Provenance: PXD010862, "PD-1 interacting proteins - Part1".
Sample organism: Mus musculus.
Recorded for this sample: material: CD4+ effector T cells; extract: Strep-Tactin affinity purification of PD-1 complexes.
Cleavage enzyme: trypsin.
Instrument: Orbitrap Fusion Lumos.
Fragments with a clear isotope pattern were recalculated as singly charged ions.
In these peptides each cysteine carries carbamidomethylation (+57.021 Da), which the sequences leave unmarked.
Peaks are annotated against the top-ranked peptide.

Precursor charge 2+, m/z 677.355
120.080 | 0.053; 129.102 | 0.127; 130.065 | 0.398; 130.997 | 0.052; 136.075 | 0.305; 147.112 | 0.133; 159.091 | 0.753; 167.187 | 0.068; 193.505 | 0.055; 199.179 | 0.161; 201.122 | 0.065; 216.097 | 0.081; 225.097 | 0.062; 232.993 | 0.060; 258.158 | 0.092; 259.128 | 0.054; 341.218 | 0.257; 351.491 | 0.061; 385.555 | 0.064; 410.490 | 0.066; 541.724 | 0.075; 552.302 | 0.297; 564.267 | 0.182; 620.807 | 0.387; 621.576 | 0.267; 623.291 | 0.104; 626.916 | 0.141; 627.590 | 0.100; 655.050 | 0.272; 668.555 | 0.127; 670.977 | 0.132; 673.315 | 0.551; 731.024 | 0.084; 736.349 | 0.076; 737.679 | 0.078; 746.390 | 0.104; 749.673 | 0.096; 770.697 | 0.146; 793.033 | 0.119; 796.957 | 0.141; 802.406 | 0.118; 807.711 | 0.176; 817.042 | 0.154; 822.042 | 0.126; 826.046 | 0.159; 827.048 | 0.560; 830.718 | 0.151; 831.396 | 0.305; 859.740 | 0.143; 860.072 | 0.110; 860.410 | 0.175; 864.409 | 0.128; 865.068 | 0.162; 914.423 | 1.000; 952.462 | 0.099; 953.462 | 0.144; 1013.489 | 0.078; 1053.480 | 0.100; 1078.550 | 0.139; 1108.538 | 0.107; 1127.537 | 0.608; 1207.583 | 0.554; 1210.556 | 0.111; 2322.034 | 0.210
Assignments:
147.112  y1 +K
552.302  y4 +LYE
914.423  y7 +PQD[Cation:Na]
1013.489  y8 +V
1127.537  y9 +N
564.267  y9²⁺
620.807  y10²⁺ +L
341.218  b3 +ILN
802.406  b7
1078.550  b9 +LY
1207.583  b10 +E
129.102  y1-H2O
259.128  y2-NH3
199.179  a2
136.075  imm(Y)
Putative peptide: ILNVPQDLYEK, carrying a sodium ion in place of a proton (+21.982 Da) at an undetermined site, good
Protein match: Acetyl-CoA carboxylase 1 (Acaca, Q5SWU9)
Organism: Mus musculus
Precursor neutral mass: 1352.695 Da